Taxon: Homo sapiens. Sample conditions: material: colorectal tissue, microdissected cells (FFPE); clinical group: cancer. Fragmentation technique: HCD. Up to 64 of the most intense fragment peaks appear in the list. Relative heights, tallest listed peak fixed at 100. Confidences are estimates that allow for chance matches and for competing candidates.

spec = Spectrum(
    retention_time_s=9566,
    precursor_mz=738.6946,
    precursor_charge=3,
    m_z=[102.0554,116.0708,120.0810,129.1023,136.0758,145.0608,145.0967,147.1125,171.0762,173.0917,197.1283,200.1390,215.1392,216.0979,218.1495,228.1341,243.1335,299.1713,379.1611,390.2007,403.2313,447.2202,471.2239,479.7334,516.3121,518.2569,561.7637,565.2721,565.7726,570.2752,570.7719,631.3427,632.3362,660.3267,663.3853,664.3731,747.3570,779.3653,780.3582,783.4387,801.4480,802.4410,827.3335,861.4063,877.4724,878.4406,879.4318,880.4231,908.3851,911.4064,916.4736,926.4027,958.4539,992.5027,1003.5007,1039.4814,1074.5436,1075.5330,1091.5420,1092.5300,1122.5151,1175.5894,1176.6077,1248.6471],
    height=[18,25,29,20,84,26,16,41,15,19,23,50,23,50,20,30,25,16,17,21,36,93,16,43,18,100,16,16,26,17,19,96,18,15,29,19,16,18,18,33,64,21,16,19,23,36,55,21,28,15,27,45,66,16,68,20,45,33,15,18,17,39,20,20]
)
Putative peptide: SGAYGGGYGGVLTASDGLLAGNEK (very high, 99%)
Precursor error: +0.9 ppm
Intensity explained: 53%
From protein: Keratin, type I cytoskeletal 19 (KRT19, P08727)
Interpreted peaks: 147.1125 is y1, 390.2007 is y3, 447.2202 is y4, 518.2569 is y5, 631.3427 is y6, 801.4480 is y8, 916.4736 is y9, 1003.5007 is y10, 1074.5436 is y11, 1175.5894 is y12, 145.0608 is b2, 216.0979 is b3, 379.1611 is b4, 827.3335 is b10, 926.4027 is b11, 1039.4814 is b12, 129.1023 is y1-H2O, 783.4387 is y8-H2O, 908.3851 is b11-H2O, 1122.5151 is b13-H2O, 145.0967 is internal-TA-CO, 173.0917 is internal-TA, 197.1283 is internal-LT-H2O, 215.1392 is internal-LT, 102.0554 is immonium E, 136.0758 is immonium Y